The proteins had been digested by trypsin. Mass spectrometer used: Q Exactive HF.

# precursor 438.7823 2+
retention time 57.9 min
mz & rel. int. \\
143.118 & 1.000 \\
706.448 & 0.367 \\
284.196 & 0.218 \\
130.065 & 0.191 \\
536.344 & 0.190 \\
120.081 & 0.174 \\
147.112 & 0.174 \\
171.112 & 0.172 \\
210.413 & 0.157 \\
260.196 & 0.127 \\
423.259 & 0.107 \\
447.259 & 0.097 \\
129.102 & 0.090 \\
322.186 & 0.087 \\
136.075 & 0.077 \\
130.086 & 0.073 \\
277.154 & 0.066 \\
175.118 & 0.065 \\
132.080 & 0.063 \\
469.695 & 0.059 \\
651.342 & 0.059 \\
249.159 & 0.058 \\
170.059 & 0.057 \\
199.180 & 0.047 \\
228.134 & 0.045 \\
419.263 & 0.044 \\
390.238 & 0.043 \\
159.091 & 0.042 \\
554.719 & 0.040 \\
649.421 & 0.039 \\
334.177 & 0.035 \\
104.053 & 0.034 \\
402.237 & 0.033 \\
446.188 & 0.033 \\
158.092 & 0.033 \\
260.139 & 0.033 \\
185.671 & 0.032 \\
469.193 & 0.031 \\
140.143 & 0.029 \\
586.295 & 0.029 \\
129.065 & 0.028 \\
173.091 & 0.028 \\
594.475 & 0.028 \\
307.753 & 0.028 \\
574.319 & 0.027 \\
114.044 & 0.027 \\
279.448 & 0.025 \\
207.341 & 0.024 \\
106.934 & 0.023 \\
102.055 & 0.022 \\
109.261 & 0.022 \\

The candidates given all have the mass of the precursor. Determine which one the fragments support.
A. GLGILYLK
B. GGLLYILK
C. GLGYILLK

Choice A (GLGILYLK). Looking at matched b and y ions, we get 8 for A, 5 for B and 6 for C.

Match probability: 99%
Matched peaks:
  129.10 y1-H2O
  130.09 y1-NH3
  136.08 imm(Y)
  143.12 a2
  147.11 y1
  171.11 b2
  228.13 b3
  249.16 internal LY-CO
  260.20 y2
  277.15 internal LY
  284.20 internal LGI
  390.24 internal ILY
  423.26 y3
  447.26 internal GILY
  536.34 y4
  649.42 y5
  706.45 y6